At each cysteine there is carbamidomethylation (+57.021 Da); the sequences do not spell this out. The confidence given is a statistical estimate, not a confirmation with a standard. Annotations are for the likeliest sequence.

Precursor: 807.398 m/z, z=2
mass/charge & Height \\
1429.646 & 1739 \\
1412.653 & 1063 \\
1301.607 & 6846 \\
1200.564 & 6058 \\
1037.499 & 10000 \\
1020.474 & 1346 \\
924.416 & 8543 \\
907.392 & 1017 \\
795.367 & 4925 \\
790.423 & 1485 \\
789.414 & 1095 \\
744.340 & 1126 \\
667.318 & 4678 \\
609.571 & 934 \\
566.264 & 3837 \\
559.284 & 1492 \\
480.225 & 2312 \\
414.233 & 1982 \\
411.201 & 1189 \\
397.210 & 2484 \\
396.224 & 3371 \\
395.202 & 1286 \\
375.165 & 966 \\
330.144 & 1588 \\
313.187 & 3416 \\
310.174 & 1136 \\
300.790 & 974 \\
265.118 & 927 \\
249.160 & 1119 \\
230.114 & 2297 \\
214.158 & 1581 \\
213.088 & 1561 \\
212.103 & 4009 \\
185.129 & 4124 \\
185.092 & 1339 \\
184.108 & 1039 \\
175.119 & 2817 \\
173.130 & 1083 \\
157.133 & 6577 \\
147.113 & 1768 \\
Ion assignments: 175.119 is y1 +R, 395.202 is y3 +GY, 566.264 is y5 +GN, 667.318 is y6 +T, 795.367 is y7 +Q, 924.416 is y8 +E, 1037.499 is y9 +L, 1200.564 is y10 +Y, 1301.607 is y11 +T, 185.129 is b2 +AI, 313.187 is b3 +Q, 414.233 is b4 +T, 907.392 is y8-NH3, 1020.474 is y9-NH3, 1412.653 is y12-NH3, 396.224 is b4-H2O, 397.210 is b4-NH3, 559.284 is b5-H2O, 157.133 is a2, 212.103 is int QT-H2O, 230.114 is int QT, 265.118 is int TY
Suggested sequence: AIQTYLEQTGNGYR
Est. probability: 99%
Formula: C70H108N20O24
Calculated mass: 1612.7845 Da
Share of listed intensity explained: 78%
Cleavages seen: 10 of 13
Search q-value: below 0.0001
Protein match: Poly [ADP-ribose] polymerase (Parp3, A0A8I5ZLL0)
Position in protein: 331-344
Taxon: Rattus norvegicus
Precursor neutral mass: 1612.781 Da
Order taken from the database: A1-I2, G10-N11, G12-Y13

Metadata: Sample from Rattus norvegicus. Recorded for this sample: strain: Sprague-Dawley; material: liver; treatment: none (standard diet alone); dose: 0 mg/kg body weight; medium: standard diet; time: 12 weeks. Proteins were subjected to digestion with trypsin. MS instrument: Q Exactive | fragmentation: HCD.